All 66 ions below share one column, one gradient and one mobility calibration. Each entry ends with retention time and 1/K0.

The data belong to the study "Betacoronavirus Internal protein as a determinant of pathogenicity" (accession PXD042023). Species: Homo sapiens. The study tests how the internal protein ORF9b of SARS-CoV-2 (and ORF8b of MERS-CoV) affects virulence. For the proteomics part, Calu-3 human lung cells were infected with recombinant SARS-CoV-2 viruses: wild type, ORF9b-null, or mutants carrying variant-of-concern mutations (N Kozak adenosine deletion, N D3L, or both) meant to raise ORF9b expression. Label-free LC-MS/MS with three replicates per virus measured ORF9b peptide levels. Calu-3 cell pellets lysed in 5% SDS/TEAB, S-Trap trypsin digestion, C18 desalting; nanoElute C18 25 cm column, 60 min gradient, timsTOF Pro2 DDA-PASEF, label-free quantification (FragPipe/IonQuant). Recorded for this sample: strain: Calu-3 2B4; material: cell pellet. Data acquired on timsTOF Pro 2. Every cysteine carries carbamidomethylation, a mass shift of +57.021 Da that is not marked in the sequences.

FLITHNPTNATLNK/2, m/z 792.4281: 26.2 min, 1/K0 1.065
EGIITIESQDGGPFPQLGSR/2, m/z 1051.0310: 45.2 min, 1/K0 1.192
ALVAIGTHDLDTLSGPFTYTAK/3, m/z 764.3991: 45.3 min, 1/K0 1.049
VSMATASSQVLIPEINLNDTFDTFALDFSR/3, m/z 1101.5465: 58.0 min, 1/K0 1.122
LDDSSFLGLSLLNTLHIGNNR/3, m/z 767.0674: 53.6 min, 1/K0 0.936
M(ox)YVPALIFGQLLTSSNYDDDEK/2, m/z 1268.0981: 54.0 min, 1/K0 1.373
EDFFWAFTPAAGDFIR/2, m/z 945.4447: 55.0 min, 1/K0 1.132
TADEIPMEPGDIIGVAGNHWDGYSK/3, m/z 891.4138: 45.4 min, 1/K0 1.093
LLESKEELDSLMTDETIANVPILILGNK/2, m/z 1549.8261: 54.1 min, 1/K0 1.526
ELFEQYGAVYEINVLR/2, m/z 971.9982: 49.1 min, 1/K0 1.162
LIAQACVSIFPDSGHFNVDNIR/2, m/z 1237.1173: 44.6 min, 1/K0 1.318
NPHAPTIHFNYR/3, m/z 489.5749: 22.8 min, 1/K0 0.800
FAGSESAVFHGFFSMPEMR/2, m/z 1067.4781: 46.9 min, 1/K0 1.274
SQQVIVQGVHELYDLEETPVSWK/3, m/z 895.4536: 48.1 min, 1/K0 1.092
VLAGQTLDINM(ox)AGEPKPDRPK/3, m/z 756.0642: 25.8 min, 1/K0 0.961
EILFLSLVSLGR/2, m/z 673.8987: 54.8 min, 1/K0 0.981
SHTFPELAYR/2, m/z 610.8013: 26.6 min, 1/K0 0.886
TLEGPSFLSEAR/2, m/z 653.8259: 36.6 min, 1/K0 0.956
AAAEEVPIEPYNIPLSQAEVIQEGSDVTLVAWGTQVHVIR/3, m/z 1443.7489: 53.9 min, 1/K0 1.443
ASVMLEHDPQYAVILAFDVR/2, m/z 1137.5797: 48.6 min, 1/K0 1.300
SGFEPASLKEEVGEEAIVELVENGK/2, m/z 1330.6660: 48.7 min, 1/K0 1.346
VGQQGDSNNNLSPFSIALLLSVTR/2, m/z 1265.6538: 56.2 min, 1/K0 1.340
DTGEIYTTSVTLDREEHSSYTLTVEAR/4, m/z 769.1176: 38.6 min, 1/K0 0.987
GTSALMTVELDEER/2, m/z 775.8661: 37.0 min, 1/K0 1.031
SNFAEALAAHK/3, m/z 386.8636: 22.5 min, 1/K0 0.725
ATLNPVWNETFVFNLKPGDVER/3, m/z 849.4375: 49.1 min, 1/K0 0.966
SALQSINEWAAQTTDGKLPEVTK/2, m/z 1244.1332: 43.5 min, 1/K0 1.395
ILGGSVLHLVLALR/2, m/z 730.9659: 50.5 min, 1/K0 1.104
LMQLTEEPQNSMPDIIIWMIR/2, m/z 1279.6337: 57.0 min, 1/K0 1.314
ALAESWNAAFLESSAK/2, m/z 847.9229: 42.4 min, 1/K0 1.090
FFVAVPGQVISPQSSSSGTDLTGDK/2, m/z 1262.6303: 44.8 min, 1/K0 1.324
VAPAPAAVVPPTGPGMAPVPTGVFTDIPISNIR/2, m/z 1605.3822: 52.8 min, 1/K0 1.516
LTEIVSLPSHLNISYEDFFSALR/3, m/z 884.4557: 53.7 min, 1/K0 1.013
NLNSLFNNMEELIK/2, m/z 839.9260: 52.3 min, 1/K0 1.112
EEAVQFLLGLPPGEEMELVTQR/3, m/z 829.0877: 53.8 min, 1/K0 0.954
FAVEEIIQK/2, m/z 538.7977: 36.4 min, 1/K0 0.856
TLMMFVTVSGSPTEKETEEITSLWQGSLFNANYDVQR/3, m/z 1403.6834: 55.3 min, 1/K0 1.235
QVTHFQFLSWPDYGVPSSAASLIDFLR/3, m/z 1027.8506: 56.3 min, 1/K0 1.069
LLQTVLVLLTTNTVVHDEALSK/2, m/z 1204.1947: 52.7 min, 1/K0 1.417
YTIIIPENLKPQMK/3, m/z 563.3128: 39.1 min, 1/K0 0.871
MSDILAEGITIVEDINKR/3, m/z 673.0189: 52.7 min, 1/K0 0.988
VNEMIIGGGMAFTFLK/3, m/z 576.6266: 51.8 min, 1/K0 0.903
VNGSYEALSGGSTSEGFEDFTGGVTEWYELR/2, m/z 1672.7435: 52.6 min, 1/K0 1.488
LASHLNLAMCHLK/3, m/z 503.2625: 25.7 min, 1/K0 0.819
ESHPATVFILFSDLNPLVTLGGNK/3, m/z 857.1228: 56.7 min, 1/K0 1.007
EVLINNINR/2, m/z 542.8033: 25.7 min, 1/K0 0.852
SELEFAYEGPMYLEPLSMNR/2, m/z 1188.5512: 51.1 min, 1/K0 1.281
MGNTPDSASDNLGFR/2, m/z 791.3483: 28.8 min, 1/K0 1.017
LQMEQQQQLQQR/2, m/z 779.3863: 19.6 min, 1/K0 1.016
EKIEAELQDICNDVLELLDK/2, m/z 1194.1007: 56.8 min, 1/K0 1.287
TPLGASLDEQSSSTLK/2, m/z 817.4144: 29.9 min, 1/K0 1.042
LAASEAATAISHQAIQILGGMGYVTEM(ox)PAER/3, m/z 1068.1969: 52.0 min, 1/K0 1.315
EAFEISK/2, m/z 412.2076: 20.1 min, 1/K0 0.787
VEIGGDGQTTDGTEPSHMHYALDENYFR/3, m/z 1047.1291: 37.0 min, 1/K0 1.142
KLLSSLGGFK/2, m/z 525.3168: 28.1 min, 1/K0 0.872
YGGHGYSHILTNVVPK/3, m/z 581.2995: 27.2 min, 1/K0 0.820
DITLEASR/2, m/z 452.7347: 22.1 min, 1/K0 0.807
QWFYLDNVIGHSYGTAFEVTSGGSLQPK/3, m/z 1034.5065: 50.5 min, 1/K0 1.242
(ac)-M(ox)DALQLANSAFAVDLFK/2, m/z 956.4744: 57.6 min, 1/K0 1.242
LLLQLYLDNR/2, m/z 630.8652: 45.3 min, 1/K0 0.962
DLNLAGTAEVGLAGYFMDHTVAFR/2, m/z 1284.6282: 54.0 min, 1/K0 1.528
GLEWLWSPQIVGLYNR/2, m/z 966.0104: 54.1 min, 1/K0 1.141
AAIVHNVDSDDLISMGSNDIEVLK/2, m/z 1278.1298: 44.4 min, 1/K0 1.388
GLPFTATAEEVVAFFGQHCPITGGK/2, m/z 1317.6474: 54.6 min, 1/K0 1.463
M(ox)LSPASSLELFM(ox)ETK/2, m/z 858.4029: 41.7 min, 1/K0 1.104
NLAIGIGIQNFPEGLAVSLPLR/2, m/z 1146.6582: 55.2 min, 1/K0 1.262